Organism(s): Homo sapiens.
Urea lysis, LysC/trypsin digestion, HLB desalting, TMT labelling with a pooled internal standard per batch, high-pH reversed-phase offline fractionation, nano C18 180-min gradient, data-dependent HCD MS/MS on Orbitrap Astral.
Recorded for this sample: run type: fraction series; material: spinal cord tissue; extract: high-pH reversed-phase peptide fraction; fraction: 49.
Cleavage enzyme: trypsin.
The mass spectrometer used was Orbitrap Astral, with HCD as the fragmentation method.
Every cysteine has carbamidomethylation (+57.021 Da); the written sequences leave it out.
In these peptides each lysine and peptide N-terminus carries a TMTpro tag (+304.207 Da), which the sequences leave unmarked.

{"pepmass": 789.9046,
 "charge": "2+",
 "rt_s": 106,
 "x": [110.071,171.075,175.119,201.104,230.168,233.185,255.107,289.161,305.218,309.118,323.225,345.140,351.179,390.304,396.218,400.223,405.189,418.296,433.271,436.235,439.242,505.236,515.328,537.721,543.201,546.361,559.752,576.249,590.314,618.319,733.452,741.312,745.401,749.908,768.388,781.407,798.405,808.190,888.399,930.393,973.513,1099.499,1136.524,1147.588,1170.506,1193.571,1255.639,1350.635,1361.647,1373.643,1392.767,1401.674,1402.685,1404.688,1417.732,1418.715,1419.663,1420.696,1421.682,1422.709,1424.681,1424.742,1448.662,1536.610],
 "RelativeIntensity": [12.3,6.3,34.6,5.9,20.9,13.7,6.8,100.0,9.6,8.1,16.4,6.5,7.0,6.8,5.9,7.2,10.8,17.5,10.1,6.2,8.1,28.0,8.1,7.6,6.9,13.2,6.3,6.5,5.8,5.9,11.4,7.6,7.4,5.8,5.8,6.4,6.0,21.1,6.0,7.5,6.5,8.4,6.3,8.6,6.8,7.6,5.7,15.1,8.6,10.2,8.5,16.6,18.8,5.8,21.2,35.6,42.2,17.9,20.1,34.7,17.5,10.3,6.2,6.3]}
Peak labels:
y_1 175.119
y_3 289.161
y_5 505.236
b_1 418.296
b_2 546.361
b_11 1404.688
a_1 390.304
Plausible peptides:
* LQSQPTDTDGGR - 0.90
Modified residues: only the fixed ones
Precursor mass error: -1.5 ppm
Bond coverage: 5 of 11
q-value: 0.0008
Protein match: WD repeat-containing protein 44 (WDR44, Q5JSH3)
Position in protein: 409-420
Neutral mass: 1577.795 Da
Residues the ladder does not order: S3-D7, T8-D9